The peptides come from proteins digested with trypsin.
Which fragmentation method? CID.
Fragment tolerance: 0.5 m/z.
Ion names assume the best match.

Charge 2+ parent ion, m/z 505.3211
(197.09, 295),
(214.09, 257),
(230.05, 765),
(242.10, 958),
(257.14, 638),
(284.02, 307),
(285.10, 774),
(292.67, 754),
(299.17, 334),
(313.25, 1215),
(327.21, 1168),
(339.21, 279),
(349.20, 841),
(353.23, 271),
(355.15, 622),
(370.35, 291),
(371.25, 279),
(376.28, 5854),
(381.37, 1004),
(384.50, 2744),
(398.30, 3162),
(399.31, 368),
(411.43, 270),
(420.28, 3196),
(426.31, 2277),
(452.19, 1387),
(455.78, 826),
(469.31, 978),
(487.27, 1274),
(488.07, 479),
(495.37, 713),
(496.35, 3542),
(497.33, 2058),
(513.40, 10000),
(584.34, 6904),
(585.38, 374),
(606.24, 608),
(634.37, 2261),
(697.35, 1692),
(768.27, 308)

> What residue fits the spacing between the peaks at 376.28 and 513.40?
The separation is 137.12, consistent with histidine (H) at residue mass 137.06.

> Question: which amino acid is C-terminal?
Lysine [K].

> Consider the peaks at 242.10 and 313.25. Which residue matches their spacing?
The step is 71.15; alanine (A) has residue mass 71.04 and matches it.

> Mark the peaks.
376.28 [y(1) +K[TMT6plex]], 513.40 [y(2) +H], 697.35 [y(4) +AI], 349.20 [y(4)++], 242.10 [b(2) +QI], 313.25 [b(3) +A], 634.37 [b(6) +AIH], 495.37 [y(2)-H2O], 214.09 [a(2)], 285.10 [a(3)], 469.31 [a(5)], 496.35 [p-H2O++]

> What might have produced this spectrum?
QIAAIHK[TMT6plex], probability 0.95

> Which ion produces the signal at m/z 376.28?
Ion: y(1). m/z: 376.28. Corresponds to the last residue (K), charge 1+.